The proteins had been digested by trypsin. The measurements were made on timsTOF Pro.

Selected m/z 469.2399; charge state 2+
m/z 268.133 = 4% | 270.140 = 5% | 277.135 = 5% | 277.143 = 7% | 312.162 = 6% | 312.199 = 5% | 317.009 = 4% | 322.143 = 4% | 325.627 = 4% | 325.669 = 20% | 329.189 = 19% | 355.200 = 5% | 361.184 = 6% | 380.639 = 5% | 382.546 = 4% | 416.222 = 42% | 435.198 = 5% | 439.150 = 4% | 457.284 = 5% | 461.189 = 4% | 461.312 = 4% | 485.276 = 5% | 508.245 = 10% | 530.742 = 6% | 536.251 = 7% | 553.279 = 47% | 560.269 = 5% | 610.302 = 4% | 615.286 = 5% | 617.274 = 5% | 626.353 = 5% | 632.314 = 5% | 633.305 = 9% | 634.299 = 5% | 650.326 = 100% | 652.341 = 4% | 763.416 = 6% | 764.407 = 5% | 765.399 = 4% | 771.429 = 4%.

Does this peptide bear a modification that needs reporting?
No, there is none to report.

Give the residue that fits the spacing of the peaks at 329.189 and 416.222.
Observed 87.033, residue mass 87.032, matched to serine (S).

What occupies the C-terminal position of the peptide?
Arginine, symbol R.

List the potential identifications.
SSLPHSPGR, 99%

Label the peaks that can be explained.
  329.189 y3
  416.222 y4
  553.279 y5
  277.143 y5++
  650.326 y6
  325.669 y6++
  763.416 y7
  312.162 y3-NH3
  536.251 y5-NH3
  633.305 y6-NH3
  270.140 b3-H2O

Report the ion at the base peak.
m/z 650.326 represents y6, namely the last 6 residues (PHSPGR), charge 1+.

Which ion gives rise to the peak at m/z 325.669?
At m/z 325.669: y6++, corresponding to the last 6 residues (PHSPGR), charge 2+.

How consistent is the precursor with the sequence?
The calculated m/z is 469.2461, so the error is -13.3 ppm.